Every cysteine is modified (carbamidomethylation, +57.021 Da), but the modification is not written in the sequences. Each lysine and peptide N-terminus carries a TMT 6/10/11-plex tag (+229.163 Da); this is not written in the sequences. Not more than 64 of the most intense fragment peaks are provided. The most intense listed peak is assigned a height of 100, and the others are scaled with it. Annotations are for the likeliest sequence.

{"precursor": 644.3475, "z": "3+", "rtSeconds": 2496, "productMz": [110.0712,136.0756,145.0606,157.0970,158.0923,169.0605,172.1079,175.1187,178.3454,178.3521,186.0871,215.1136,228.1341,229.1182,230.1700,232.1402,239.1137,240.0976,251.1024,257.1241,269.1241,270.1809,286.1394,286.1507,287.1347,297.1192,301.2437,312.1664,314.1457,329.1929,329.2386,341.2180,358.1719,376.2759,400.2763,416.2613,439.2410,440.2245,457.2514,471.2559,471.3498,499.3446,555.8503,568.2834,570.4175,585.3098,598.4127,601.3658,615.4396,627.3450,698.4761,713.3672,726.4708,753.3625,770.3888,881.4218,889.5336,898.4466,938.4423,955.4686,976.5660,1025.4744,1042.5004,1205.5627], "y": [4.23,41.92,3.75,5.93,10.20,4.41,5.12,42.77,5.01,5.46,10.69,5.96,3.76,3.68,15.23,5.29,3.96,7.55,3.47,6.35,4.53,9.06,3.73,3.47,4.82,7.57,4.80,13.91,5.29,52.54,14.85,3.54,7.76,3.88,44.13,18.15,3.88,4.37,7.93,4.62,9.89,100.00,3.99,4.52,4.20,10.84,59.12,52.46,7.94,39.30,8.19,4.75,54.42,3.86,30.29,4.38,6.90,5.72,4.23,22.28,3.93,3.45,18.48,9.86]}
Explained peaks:
* 175.1187 = y(1) +R
* 232.1402 = y(2) +G
* 329.1929 = y(3) +P
* 457.2514 = y(4) +Q
* 585.3098 = y(5) +Q
* 713.3672 = y(6) +Q
* 770.3888 = y(7) +G
* 898.4466 = y(8) +Q
* 955.4686 = y(9) +G
* 1042.5004 = y(10) +S
* 1205.5627 = y(11) +Y
* 329.2386 = b(1) +V
* 400.2763 = b(2) +A
* 499.3446 = b(3) +V
* 598.4127 = b(4) +V
* 726.4708 = b(5) +Q
* 889.5336 = b(6) +Y
* 976.5660 = b(7) +S
* 158.0923 = y(1)-17
* 215.1136 = y(2)-17
* 312.1664 = y(3)-17
* 439.2410 = y(4)-18
* 440.2245 = y(4)-17
* 568.2834 = y(5)-17
* 753.3625 = y(7)-17
* 881.4218 = y(8)-17
* 938.4423 = y(9)-17
* 1025.4744 = y(10)-17
* 301.2437 = a(1)
* 471.3498 = a(3)
* 570.4175 = a(4)
* 698.4761 = a(5)
* 145.0606 = int(SG)
* 186.0871 = int(GQ)
* 228.1341 = int(VQ)
* 251.1024 = int(YS)
* 257.1241 = int(QQ)
* 270.1809 = int(AVV)
* 314.1457 = int(QGQ)
* 136.0756 = immonium Y
* 230.1700 = intact tag
Top hit: VAVVQYSGQGQQQPGR - confident
PTMs: only the fixed ones
Monoisotopic mass: 1930.0224 Da
Mass error: -0.9 ppm
Intensity explained: 76%
Bonds covered: 15 of 15
Species: Mus musculus
Neutral mass: 1930.021 Da

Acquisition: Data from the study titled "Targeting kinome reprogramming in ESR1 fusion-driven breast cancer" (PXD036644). Organisms in this study: Homo sapiens and Mus musculus. Sample conditions: material: patient-derived xenograft tumor; clinical group: ER-positive breast cancer; fraction: 05. Cleaved with trypsin. Fragment spectra were generated by HCD and measured on LTQ Orbitrap.